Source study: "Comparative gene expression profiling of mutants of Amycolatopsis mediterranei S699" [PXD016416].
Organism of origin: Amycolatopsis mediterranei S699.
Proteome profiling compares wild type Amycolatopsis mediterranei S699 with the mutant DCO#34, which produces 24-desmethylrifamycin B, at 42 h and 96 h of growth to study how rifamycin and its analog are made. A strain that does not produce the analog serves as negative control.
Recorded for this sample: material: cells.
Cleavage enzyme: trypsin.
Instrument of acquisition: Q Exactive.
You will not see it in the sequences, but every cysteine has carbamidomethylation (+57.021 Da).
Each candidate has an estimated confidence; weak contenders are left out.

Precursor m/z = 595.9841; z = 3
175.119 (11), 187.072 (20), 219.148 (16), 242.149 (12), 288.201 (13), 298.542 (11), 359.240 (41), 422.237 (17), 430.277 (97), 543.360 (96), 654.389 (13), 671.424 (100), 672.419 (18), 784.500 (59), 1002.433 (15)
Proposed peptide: GEISNEDTGVLQLAALR [0.99]
Modified residues: none | Molecular formula: C75H128N22O28 | Calculated mass: 1784.9268 Da | Error: +2.0 ppm | Matched intensity: 88% | Bond coverage: 8 of 16 | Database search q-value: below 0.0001 | Source protein: D-3-phosphoglycerate dehydrogenase (RAM_08605, A0A9R0U723) | Taxon: Amycolatopsis mediterranei | Precursor neutral mass: 1784.930 Da | Residues the ladder does not order: G1-E2, I3-V10
Identified fragments:
* 175.12 = y1
* 288.20 = y2
* 359.24 = y3
* 430.28 = y4
* 543.36 = y5
* 671.42 = y6
* 784.50 = y7
* 187.07 = b2
* 1002.43 = b10
* 654.39 = y6-NH3
* 242.15 = int(LQ)